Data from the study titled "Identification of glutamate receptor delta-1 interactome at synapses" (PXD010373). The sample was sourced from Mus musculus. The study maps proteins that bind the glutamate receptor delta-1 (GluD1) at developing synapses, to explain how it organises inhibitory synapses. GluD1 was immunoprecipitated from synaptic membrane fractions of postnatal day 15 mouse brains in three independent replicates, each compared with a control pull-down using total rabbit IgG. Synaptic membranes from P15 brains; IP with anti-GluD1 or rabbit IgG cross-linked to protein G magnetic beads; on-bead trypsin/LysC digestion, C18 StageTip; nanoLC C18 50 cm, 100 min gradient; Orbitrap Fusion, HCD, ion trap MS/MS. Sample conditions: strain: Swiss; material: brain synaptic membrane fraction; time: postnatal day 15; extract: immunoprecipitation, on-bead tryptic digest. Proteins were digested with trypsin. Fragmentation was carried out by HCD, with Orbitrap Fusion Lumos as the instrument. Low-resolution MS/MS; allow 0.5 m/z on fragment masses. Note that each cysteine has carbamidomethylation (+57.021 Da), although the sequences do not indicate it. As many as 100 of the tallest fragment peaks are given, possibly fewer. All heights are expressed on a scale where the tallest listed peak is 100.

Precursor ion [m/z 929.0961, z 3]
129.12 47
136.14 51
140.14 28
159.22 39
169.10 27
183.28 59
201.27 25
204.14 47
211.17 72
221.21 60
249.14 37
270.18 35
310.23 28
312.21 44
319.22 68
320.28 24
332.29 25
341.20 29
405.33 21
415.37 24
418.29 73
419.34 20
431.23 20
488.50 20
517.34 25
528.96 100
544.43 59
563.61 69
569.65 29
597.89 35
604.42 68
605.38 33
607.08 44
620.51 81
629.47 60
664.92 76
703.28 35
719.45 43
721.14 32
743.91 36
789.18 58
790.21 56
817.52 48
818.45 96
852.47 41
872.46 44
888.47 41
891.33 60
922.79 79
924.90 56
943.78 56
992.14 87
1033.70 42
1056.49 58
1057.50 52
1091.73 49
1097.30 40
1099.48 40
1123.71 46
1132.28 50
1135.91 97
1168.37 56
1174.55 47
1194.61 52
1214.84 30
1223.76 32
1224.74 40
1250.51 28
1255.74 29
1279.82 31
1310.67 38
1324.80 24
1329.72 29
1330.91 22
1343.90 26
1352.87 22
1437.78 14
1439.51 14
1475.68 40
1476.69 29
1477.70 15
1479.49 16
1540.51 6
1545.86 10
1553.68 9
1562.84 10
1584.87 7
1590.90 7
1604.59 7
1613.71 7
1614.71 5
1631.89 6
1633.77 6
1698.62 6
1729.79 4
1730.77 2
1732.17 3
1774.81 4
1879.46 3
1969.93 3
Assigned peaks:
ion	m/z
y2	204.14
y3	319.22
y4	418.29
y5	517.34
y6	604.42
y8	817.52
y9	888.47
y11	1056.49
y11^2	528.96
y12	1223.76
y13	1310.67
y17	1698.62
y23^3	789.18
b7	818.45
b10^2	544.43
b11	1174.55
b14	1475.68
b15	1562.84
b16	1729.79
b21^2	1091.73
y1-H2O	129.12
y13-H3PO4^2	607.08
b2-H2O	169.10
b16-H3PO4	1631.89
a2	159.22
y4 iso1	419.34
y6 iso1	605.38
b14 iso1	1476.69
b16 iso1	1730.77
Rank 1: DASFHIFPATSTAESS(ph)PAANVSVVDGK 0.90
Share of listed intensity explained: 33%; Backbone bonds with an ion: 14 of 26; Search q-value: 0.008; Order not fixed by the main ion series: D1-F4, H5-F7, P8-T10, T12-E14, P17-A18, N20-V21, G26-K27